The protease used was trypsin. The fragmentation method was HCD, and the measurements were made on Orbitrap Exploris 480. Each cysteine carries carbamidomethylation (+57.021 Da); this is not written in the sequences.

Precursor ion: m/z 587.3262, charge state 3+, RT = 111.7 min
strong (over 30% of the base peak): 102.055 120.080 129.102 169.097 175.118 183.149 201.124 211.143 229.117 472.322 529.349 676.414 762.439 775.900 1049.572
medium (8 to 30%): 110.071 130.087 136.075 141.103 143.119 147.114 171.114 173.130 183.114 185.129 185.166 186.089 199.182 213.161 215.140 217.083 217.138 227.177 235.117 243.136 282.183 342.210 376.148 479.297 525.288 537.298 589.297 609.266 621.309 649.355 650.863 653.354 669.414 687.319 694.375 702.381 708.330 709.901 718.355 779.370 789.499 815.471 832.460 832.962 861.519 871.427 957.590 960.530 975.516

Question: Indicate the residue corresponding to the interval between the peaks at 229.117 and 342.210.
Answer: The step is 113.093; leucine or isoleucine (L/I) has residue mass 113.084 and matches it.

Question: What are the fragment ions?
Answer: y1 +R (175.12), y4 +WPM (589.30), y5 +I (702.38), y6 +I (815.47), y8 +PH (1049.57), y8++ (525.29), y11++ +NAA (653.35), y12++ +L (709.90), b2 +EV (229.12), b3 +L (342.21), b7-NH3 (694.38), a1 (102.06), a2 (201.12), Imm-H (110.07)

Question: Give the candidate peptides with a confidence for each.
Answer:
- EVLLNAAPHIIWPMR [0.99]

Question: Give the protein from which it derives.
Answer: Glycerol-3-phosphate dehydrogenase (eryB, Q1M4Q4, Rhizobium johnstonii), residues 75 to 89 (other genes whose proteins hold it: 15).

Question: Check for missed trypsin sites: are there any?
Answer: Zero missed sites.

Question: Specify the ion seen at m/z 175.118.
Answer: The m/z 175.118 peak is y1, meaning the last residue (R), charge 1+.

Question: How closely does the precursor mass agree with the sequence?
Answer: Theory gives m/z 587.3274; the error is then -2.0 ppm.